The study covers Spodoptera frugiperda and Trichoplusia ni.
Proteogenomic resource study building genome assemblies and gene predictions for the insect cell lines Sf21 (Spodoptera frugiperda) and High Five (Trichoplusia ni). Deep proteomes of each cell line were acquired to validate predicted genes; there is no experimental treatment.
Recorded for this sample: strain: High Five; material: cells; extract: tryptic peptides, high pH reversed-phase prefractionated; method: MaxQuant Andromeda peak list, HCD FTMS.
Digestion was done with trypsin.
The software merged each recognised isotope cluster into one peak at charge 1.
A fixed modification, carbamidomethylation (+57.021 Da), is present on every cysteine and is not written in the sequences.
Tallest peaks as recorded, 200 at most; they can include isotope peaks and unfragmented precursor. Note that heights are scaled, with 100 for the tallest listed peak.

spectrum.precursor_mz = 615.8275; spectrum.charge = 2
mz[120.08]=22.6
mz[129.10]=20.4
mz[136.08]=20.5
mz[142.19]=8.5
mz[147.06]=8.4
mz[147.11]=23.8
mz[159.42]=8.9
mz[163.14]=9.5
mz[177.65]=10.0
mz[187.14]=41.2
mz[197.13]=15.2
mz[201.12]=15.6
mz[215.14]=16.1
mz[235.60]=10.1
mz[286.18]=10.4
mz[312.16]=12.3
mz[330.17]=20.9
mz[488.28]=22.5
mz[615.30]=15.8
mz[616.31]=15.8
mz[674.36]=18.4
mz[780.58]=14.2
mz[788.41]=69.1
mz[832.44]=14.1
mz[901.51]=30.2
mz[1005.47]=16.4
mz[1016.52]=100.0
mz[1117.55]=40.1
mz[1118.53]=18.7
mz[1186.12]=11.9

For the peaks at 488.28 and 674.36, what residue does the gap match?
The peaks are 186.08 apart, matching tryptophan (W) with residue mass 186.08.

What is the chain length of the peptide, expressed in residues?
Number of residues: 10.

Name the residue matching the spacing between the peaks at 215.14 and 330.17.
They sit 115.03 apart, and that matches aspartate (D) (residue mass 115.03).

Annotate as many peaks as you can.
y1-H2O = 129.10 | y1 = 147.11 | a2 = 187.14 | b2-H2O = 197.13 | b2 = 215.14 | b3-H2O = 312.16 | b3 = 330.17 | y4 = 488.28 | y5 = 674.36 | y6 = 788.41 | y8 = 1016.52 | y9 = 1117.55

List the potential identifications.
LTDLNWNNIK 99%

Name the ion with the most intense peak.
Peak m/z 1016.52 -> y8: the last 8 residues (DLNWNNIK), charge 1+.

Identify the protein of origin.
Tropomodulin-1 isoform X1 (LOC118281560, A0A9R0DK05, Spodoptera frugiperda), residues 250 to 259 (not unique: other genes encoding it, 2).

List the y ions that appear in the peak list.
y1, y4, y5, y6, y8 and y9.